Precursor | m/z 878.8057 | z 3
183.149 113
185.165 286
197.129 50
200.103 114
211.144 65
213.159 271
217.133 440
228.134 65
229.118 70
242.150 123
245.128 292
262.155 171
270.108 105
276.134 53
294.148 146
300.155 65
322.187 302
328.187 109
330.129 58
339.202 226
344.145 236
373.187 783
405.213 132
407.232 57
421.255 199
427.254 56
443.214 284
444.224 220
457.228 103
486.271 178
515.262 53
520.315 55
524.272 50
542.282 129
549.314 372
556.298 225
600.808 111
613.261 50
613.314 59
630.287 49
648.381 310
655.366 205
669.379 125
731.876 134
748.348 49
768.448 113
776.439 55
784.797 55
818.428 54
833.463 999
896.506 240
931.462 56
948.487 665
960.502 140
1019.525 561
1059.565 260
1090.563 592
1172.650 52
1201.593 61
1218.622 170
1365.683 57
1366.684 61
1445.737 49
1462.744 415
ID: VLVDDILQYLPFQAADGQVQVFR
Probability: 0.99
Alternative assignments: none
Mods: none
Molecular formula: C122H188N30O35
Precursor mass error: +3.8 ppm
Share of listed intensity explained: 86%
Neutral mass: 2633.395 Da
Stretches of unproven order: V1-L2, V3-D4, F22-R23
Peaks accounted for: 183.149 = internal LP-CO; 185.165 = a2; 200.103 = internal QA; 211.144 = internal LP; 213.159 = b2; 217.133 = internal PF-CO; 228.134 = internal QV; 229.118 = internal DI; 242.150 = internal LQ; 245.128 = internal PF; 276.134 = internal FQ; 322.187 = y2; 328.187 = internal LVD; 330.129 = internal VDD; 344.145 = internal DDI; 373.187 = internal PFQ; 405.213 = internal LQY; 421.255 = y3; 427.254 = b4; 443.214 = internal LVDD; 444.224 = internal PFQA; 457.228 = internal DDIL; 486.271 = internal LPFQ; 515.262 = internal PFQAA; 524.272 = b5-H2O; 542.282 = b5; 549.314 = y4; 600.808 = y11-H2O++; 630.287 = internal PFQAAD; 648.381 = y5; 655.366 = b6; 731.876 = y13++; 768.448 = b7; 776.439 = y6; 833.463 = y7; 896.506 = b8; 931.462 = y8-NH3; 948.487 = y8; 1019.525 = y9; 1059.565 = b9; 1090.563 = y10; 1172.650 = b10; 1201.593 = y11-NH3; 1218.622 = y11; 1365.683 = y12; 1366.684 = y12 iso1; 1462.744 = y13

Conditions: Protein digestion was performed with trypsin. Fragmentation was carried out by HCD, with Q Exactive as the instrument.